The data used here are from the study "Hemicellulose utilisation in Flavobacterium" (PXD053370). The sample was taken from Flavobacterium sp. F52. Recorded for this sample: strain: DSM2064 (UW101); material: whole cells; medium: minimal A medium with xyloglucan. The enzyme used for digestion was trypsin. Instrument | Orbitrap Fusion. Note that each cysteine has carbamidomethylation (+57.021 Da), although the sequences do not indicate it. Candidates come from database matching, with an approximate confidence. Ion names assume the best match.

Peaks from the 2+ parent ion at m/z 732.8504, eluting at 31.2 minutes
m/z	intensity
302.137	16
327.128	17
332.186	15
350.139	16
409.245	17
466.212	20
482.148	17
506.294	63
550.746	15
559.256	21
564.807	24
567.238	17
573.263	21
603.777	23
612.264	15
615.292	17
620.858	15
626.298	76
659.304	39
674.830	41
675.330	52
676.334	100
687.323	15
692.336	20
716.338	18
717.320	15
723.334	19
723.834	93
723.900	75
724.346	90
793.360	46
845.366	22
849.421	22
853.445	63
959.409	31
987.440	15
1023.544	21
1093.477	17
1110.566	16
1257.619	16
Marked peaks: 409.25 [y3 +YVK], 506.29 [y4 +P], 853.45 [y7 +SM[+15.9949]I], 1023.54 [y9 +GI], 327.13 [b3 +NPD], 612.26 [b6 +DGI], 959.41 [b9 +SM[+15.9949]I], 482.15 [b5-NH3], 724.35 [p-NH3 2+]
Candidates, best first:
1) NPDDGISM[+15.9949]IPYVK, fairly high, 90%
Mods: oxidation on M8 | Bonds covered: 5 of 12 | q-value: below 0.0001